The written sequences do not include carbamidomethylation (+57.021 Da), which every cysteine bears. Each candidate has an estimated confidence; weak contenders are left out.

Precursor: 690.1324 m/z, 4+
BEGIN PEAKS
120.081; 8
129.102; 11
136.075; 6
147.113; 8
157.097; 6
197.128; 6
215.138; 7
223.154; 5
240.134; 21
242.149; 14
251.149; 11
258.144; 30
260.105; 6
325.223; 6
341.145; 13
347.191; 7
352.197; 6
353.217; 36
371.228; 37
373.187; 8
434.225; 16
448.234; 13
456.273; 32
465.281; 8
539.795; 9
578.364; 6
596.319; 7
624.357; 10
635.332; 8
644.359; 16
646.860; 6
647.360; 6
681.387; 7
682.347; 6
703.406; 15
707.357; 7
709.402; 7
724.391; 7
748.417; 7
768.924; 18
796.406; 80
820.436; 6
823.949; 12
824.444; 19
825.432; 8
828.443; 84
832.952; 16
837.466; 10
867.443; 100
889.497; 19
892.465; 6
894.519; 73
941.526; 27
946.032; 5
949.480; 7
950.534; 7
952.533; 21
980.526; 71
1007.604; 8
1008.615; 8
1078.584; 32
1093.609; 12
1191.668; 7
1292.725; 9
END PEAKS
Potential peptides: {"RWLPAGDALLQMITIHLPSPVTAQ(+0.98)K": "high, 99%"}
Modified residues: deamidation on Q24
Theoretical neutral mass: 2756.5047 Da
Cleavages seen: 17 of 24
From protein: Elongation factor 2 (EEF2, P13639)
Residues: 342-366
Observed mass: 2756.500 Da
Order taken from the database: R1-L3, P4-A5, G6-D7, P18-S19, P20-V21, A23-Q24
Annotation: 129.102 y1-H2O | 147.113 y1 | 197.128 internal-PV | 215.138 internal-IT | 223.154 internal-IH-CO | 242.149 internal-LQ | 251.149 internal-IH | 258.144 y2-H2O | 260.105 internal-QM | 341.145 internal-PAGD | 347.191 y3 | 352.197 internal-TIH | 373.187 internal-LQM | 434.225 b8(2+) | 448.234 y4 | 456.273 b3 | 465.281 internal-ITIH | 539.795 y10(2+) | 624.357 b5 | 644.359 y6 | 646.860 y12(2+) | 647.360 y12(2+) M+1 | 703.406 y13(2+) | 724.391 b13-H2O(2+) | 768.924 y14(2+) | 796.406 b7 | 823.949 y15-H2O(2+) | 824.444 y15-NH3(2+) | 828.443 y8 | 832.952 y15(2+) | 867.443 b8 | 889.497 y16(2+) | 941.526 y9 | 946.032 y17(2+) | 952.533 a9 | 980.526 b9 | 1078.584 y10 | 1093.609 b10 | 1191.668 y11 | 1292.725 y12

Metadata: Source species: Homo sapiens. Sample conditions: run type: fraction series; strain: HEK293; material: cells; dose: 1 mg peptide; fraction: 06. Digestion protease: trypsin. Fragmentation used: HCD.